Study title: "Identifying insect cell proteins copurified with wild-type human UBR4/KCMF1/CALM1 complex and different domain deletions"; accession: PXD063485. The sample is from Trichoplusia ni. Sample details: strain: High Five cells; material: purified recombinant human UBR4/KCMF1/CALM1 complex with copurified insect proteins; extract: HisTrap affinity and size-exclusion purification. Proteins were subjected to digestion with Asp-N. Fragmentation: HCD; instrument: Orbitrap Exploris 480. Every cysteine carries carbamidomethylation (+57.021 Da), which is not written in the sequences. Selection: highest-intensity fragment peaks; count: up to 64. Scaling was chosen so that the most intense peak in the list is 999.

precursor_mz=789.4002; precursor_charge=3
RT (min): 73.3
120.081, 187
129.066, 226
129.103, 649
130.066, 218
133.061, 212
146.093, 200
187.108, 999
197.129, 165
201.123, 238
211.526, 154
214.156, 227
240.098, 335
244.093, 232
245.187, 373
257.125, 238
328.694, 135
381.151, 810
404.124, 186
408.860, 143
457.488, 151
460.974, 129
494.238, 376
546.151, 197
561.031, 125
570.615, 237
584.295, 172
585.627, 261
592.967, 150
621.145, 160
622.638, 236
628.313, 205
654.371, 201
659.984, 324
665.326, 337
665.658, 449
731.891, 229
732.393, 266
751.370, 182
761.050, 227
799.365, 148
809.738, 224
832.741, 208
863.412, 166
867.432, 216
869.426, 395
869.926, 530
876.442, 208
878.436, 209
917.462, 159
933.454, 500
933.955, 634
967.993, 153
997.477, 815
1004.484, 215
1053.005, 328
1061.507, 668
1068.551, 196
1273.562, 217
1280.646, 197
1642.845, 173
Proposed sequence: DQHISKLQRDLQDCQQQLL, probability 90%
Monoisotopic mass: 2365.1808 Da
Error: -0.9 ppm
Explained intensity: 37%
Bond coverage: 8 of 18
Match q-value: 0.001
Organism: Trichoplusia ni
Observed mass: 2365.179 Da
Stretches of unproven order: D1-Q2, S5-Q12, D13-C14
What each peak is:
244.093 → b2
245.187 → y2
381.151 → b3
404.124 → QDC internal
494.238 → b4
731.891 → b12(2+)
732.393 → b12(2+) isotope
869.426 → b14(2+)
869.926 → b14(2+) isotope
933.454 → b15(2+)
933.955 → b15(2+) isotope
997.477 → b16(2+)
1053.005 → b17-17(2+)
1061.507 → b17(2+)